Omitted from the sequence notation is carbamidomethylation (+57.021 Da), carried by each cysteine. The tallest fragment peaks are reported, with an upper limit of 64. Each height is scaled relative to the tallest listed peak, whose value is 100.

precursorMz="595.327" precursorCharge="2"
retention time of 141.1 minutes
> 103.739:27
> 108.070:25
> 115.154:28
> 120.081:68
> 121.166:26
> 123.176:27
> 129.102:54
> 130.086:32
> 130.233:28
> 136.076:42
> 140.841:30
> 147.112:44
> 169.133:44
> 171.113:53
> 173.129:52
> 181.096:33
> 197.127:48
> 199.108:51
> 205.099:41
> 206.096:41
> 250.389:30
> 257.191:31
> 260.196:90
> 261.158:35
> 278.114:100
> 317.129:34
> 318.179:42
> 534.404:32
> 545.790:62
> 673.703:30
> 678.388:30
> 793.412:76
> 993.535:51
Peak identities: 120.081 (immonium F); 129.102 (y1-H2O); 130.086 (y1-NH3); 147.112 (y1); 169.133 (a2); 197.127 (b2); 260.196 (y2); 545.790 (y10²⁺); 678.388 (y6); 793.412 (y7); 993.535 (y9)
Ranked matches:
* VPTVDGFVDLK (confidence 99%)
Calculated mass: 1188.6390 Da
Explained intensity: 42%
Bonds covered: 6 of 10
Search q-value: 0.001
Neutral mass: 1188.639 Da

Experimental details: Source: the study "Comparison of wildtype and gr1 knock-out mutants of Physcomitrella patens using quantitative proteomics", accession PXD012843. Taxon: Physcomitrium patens. Experimental condition: material: protonema; treatment: high light; time: 1 h; mixed genotypes: wild type background (plastid roGFP2 sensor line) and gr1 knockout. The digesting enzyme was trypsin. Precursors were fragmented using HCD; instrument: Q Exactive.